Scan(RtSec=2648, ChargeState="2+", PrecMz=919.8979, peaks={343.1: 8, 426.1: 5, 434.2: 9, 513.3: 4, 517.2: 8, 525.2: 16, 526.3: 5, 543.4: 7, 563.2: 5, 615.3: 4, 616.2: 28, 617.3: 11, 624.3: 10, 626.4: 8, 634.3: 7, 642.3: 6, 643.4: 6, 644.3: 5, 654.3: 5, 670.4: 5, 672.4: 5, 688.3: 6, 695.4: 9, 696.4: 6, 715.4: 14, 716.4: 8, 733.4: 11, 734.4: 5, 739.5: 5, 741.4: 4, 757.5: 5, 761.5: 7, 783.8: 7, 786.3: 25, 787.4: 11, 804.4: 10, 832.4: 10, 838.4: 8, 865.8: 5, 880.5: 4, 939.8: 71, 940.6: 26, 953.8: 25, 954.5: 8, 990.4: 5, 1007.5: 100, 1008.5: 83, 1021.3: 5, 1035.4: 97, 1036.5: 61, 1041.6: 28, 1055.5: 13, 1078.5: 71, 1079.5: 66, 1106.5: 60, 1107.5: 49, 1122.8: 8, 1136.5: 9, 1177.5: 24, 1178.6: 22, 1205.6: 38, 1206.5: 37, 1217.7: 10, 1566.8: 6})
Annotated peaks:
m/z 434.2: b3
m/z 517.2: b4-H2O
m/z 563.2: y4-H2O
m/z 616.2: b5-H2O
m/z 617.3: b5-H2O isotope
m/z 634.3: b5
m/z 715.4: b6-H2O
m/z 716.4: b6-H2O isotope
m/z 733.4: b6
m/z 734.4: b6 isotope
m/z 786.3: b7-H2O
m/z 787.4: b7-H2O isotope
m/z 804.4: b7
m/z 1035.4: y8
m/z 1036.5: y8 isotope
m/z 1106.5: y9
m/z 1107.5: y9 isotope
m/z 1205.6: y10
Interpretation: C[Carbamidomethyl]IC[Carbamidomethyl]TVVAPQQTMC[Carbamidomethyl]S[Formyl]R
Estimated probability: 0.25
Next best: C[Carbamidomethyl]IC[Carbamidomethyl]TVVAPQQT[Formyl]MC[Carbamidomethyl]SR [0.10]
Measured neutral mass: 1837.781 Da

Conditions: Species listed for the study: Mus musculus and Rattus norvegicus. The sample: method: Orbitrap Elite, nanoLC-MS/MS, CID top-10, positive; genotype: wild type; treatment: affinity purification with anti-His-tag antibody. The proteins underwent trypsin digestion. Which fragmentation method? CID. MS2 resolution: low (0.5 m/z tolerance).